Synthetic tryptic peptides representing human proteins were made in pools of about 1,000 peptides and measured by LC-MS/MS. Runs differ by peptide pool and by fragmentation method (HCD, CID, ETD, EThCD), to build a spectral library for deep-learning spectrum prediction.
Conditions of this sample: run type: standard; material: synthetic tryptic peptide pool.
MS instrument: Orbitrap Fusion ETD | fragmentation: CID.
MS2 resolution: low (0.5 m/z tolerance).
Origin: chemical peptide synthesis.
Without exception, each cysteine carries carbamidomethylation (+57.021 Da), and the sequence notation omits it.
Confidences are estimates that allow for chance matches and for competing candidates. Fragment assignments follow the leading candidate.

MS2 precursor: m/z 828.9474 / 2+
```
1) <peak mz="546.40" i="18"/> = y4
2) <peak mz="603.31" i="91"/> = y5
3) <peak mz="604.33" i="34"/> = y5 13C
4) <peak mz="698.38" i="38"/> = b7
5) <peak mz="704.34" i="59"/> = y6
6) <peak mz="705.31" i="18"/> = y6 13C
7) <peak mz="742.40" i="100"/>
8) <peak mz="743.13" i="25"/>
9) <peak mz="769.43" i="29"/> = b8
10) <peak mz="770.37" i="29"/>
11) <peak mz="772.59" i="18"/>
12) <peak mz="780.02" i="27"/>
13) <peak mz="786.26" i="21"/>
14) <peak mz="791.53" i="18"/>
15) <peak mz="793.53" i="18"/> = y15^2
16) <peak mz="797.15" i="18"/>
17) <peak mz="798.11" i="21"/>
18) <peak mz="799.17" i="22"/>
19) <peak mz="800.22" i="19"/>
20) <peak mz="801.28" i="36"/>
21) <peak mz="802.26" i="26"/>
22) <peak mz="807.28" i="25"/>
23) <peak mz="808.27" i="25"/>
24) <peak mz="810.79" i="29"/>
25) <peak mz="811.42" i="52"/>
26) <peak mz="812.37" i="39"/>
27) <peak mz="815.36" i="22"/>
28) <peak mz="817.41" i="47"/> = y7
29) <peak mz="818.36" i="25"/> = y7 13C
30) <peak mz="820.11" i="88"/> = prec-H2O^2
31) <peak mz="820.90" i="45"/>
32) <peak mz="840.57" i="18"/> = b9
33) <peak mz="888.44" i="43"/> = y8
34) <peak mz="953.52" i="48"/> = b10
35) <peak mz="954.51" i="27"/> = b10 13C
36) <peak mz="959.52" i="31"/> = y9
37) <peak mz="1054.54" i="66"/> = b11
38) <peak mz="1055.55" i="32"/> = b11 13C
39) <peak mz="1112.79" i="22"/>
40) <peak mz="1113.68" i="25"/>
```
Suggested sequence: AVVAEEVAALTGELER
Conf.: high, 90%
Also possible: n/a
Chemical formula: C71H121N19O26; Calculated mass: 1655.8730 Da; Mass error: +4.4 ppm; Share of listed intensity explained: 52%; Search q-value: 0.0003; Observed mass: 1655.880 Da; Cleavage: one end was not made by the enzyme